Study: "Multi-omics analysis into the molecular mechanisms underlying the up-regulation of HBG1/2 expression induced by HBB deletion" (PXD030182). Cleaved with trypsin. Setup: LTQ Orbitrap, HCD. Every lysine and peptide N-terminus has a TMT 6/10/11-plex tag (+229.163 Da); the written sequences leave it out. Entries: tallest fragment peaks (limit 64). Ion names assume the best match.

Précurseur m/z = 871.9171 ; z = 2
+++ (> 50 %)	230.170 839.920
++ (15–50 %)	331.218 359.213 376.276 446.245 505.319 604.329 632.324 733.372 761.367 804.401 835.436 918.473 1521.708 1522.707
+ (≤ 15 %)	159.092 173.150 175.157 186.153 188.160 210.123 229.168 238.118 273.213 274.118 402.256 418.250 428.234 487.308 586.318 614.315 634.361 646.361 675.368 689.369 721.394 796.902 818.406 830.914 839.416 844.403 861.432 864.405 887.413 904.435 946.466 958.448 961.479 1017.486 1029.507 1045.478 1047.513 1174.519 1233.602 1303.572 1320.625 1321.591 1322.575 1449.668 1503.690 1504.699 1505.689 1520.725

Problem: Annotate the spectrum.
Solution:
- 376.28: y1
- 505.32: y2
- 634.36: y3
- 721.39: y4
- 835.44: y5
- 359.21: b1
- 446.25: b2
- 632.32: b3
- 761.37: b4
- 487.31: y2-H2O
- 818.41: y5-NH3
- 918.47: y6-CH4SO
- 1047.51: y7-CH4SO
- 1233.60: y8-CH4SO
- 1320.63: y9-CH4SO
- 428.23: b2-H2O
- 614.32: b3-H2O
- 844.40: b5-CH4SO
- 958.45: b6-CH4SO
- 1045.48: b7-CH4SO
- 1174.52: b8-CH4SO
- 1303.57: b9-CH4SO
- 331.22: a1
- 418.25: a2
- 604.33: a3
- 733.37: a4
- 839.92: p-CH4SO(2+)
- 159.09: immonium W
- 230.17: whole tag

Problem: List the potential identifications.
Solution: ESWEM(+15.99)NSEEK
Confidence: confident, 99%
Next best: none

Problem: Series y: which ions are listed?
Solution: y1, y2, y3, y4 and y5.